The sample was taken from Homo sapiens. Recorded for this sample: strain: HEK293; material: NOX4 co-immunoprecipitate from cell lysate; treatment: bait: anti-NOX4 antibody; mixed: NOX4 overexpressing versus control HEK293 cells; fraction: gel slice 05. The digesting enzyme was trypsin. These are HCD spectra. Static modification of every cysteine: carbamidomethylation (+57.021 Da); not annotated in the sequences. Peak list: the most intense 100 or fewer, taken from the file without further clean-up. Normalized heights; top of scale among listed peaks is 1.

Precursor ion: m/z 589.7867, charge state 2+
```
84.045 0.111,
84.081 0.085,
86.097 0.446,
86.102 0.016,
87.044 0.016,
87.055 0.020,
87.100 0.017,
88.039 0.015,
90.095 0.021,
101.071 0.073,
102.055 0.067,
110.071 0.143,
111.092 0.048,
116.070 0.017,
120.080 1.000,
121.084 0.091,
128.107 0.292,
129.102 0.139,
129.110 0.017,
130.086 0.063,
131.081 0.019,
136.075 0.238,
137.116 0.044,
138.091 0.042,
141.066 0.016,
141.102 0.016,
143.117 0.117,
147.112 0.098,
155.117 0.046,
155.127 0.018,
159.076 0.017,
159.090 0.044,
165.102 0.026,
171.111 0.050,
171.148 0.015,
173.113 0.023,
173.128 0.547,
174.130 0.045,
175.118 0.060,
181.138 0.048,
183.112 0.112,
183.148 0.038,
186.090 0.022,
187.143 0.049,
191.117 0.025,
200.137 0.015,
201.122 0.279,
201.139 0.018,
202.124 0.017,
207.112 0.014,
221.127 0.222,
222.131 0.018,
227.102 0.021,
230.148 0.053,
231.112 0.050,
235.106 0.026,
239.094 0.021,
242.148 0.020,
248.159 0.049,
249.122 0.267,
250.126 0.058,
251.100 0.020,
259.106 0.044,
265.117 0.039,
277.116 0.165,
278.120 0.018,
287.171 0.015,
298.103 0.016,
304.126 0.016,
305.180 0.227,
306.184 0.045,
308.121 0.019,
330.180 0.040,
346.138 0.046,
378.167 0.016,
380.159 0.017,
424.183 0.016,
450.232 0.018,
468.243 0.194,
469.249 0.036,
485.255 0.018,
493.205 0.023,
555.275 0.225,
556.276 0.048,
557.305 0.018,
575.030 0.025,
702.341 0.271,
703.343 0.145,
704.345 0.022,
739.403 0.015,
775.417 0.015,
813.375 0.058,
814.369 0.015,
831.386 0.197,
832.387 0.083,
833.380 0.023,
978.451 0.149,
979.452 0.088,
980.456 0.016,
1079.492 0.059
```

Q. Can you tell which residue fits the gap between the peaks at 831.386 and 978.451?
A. Taking the difference yields 147.065, in agreement with phenylalanine (F), residue mass 147.068.

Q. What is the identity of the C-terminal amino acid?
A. Lysine [K].

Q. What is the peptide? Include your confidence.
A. VTFQ[+0.9840]FSYGTK
Chance of being right: 99%

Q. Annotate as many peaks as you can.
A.
  147.112 y1
  248.159 y2
  305.180 y3
  468.243 y4
  555.275 y5
  702.341 y6
  831.386 y7
  978.451 y8
  1079.492 y9
  201.122 b2
  129.102 y1-H2O
  130.086 y1-NH3
  230.148 y2-H2O
  287.171 y3-H2O
  450.232 y4-H2O
  813.375 y7-H2O
  183.112 b2-H2O
  330.180 b3-H2O
  173.128 a2
  131.081 GT-CO internal
  141.066 GT-H2O internal
  159.076 GT internal
  207.112 FS-CO internal
  221.127 TF-CO internal
  231.112 TF-H2O internal
  235.106 FS internal
  249.122 TF internal
  251.100 SY internal
  277.116 FQ[+0.9840] internal
  308.121 SYG internal
  378.167 TFQ[+0.9840] internal
  424.183 FQ[+0.9840]F internal
  84.081 imm(K-NH3)
  120.080 imm(F)
  136.075 imm(Y)
  121.084 imm(F) M+1
  174.130 a2 M+1
  202.124 b2 M+1
  222.131 TF-CO internal M+1
  250.126 TF internal M+1
  278.120 FQ[+0.9840] internal M+1
  306.184 y3 M+1
  469.249 y4 M+1
  556.276 y5 M+1
  703.343 y6 M+1
  704.345 y6 M+2
  832.387 y7 M+1
  979.452 y8 M+1
  980.456 y8 M+2

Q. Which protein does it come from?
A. Sorting and assembly machinery component 50 homolog (SAMM50, Q9Y512), residues 159 to 168.

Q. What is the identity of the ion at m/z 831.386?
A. m/z 831.386: y7, the last 7 residues (QFSYGTK), charge 1+.

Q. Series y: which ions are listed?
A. y1, y2, y3, y4, y5, y6, y7, y8 and y9.

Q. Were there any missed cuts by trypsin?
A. Zero.